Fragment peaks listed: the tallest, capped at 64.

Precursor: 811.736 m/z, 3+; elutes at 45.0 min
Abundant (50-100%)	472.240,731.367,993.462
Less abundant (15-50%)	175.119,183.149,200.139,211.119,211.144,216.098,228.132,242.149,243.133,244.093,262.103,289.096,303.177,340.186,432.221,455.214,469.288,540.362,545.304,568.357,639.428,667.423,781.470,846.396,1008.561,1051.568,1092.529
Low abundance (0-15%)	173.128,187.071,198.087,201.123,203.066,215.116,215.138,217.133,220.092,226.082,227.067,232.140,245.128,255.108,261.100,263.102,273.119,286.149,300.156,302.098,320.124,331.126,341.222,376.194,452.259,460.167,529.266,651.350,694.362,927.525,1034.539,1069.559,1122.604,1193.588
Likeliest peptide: ARLQVVNC[Propionamide]NGNTVFDGELEAGR
Confidence: likely
Precursor neutral mass: 2432.186 Da
Peak annotations: 175.119 [y1], 232.140 [y2], 303.177 [y3], 432.221 [y4], 545.304 [y5], 731.367 [y7], 846.396 [y8], 993.462 [y9], 1092.529 [y10], 1193.588 [y11], 469.288 [b4], 568.357 [b5], 667.423 [b6], 781.470 [b7], 1069.559 [b9], 215.116 [y2-NH3], 286.149 [y3-NH3], 211.119 [b2-NH3], 452.259 [b4-NH3], 540.362 [a5], 639.428 [a6], 173.128 [internal TV-CO], 187.071 [internal GE], 198.087 [internal NT-H2O], 200.139 [internal QV-CO], 201.123 [internal TV], 215.138 [internal EL-CO], 216.098 [internal NT], 228.132 [internal QV], 242.149 [internal LQ], 243.133 [internal EL], 255.108 [internal GNT-H2O], 261.100 [internal NC[Propionamide]-CO], 263.102 [internal FD], 273.119 [internal GNT], 289.096 [internal NC[Propionamide]], 300.156 [internal GEL], 302.098 [internal DGE], 320.124 [internal FDG]

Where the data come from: Digested with trypsin. Fragmented using HCD.